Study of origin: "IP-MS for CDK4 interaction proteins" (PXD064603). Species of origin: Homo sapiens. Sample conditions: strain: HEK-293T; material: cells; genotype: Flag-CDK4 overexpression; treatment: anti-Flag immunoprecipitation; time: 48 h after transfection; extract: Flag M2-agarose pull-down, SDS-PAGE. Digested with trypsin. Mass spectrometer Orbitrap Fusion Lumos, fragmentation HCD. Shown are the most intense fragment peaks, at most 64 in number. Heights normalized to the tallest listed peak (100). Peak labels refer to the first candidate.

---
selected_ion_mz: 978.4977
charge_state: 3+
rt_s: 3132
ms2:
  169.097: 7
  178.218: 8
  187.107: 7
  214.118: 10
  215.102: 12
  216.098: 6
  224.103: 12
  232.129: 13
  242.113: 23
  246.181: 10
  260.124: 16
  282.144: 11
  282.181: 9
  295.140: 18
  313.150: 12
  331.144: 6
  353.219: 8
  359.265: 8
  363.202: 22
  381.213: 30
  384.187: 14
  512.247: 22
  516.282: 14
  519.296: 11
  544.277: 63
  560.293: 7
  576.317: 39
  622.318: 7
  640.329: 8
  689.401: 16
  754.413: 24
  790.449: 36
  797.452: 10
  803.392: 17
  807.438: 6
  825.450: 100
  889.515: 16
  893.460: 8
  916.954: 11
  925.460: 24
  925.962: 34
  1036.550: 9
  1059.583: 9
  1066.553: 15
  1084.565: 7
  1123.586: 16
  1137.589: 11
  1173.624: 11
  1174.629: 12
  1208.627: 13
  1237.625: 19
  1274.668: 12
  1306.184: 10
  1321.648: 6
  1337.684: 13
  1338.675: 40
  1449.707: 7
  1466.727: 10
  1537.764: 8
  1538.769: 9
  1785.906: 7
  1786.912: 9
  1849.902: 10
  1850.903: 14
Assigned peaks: 169.097 [internal AP], 187.107 [internal SV], 216.098 [internal TN], 232.129 [a2], 242.113 [b2-H2O], 246.181 [y2], 260.124 [b2], 282.144 [internal PPS], 282.181 [internal PLA], 313.150 [internal APGS], 331.144 [internal LGC(+57.02)], 359.265 [y3], 381.213 [internal PPSV], 384.187 [internal PGSAA], 512.247 [internal PGSAAQ], 519.296 [y4], 544.277 [internal PPSVY], 576.317 [y5], 622.318 [b6-H2O], 640.329 [b6], 689.401 [y6], 790.449 [y7], 803.392 [b7], 889.515 [y8], 893.460 [y18-CH4SO++], 916.954 [y18-NH3++], 925.460 [y18++], 925.962 [y18++ isotope], 1036.550 [y9], 1059.583 [y10-CH4SO], 1066.553 [b10-H2O], 1084.565 [b10], 1123.586 [y10], 1173.624 [y11-CH4SO], 1174.629 [y11-CH4SO isotope], 1237.625 [y11], 1274.668 [y12-CH4SO], 1321.648 [y12-NH3], 1337.684 [y26++], 1338.675 [y12], 1449.707 [y13-NH3], 1466.727 [y13], 1537.764 [y14], 1538.769 [y14 isotope], 1785.906 [y18-CH4SO], 1786.912 [y18-CH4SO isotope], 1849.902 [y18], 1850.903 [y18 isotope]
Shortlist:
1. (+57.02)-TTPPSVYPLAPGSAAQTNSM(+15.99)VTLGC(+57.02)LVK | 65%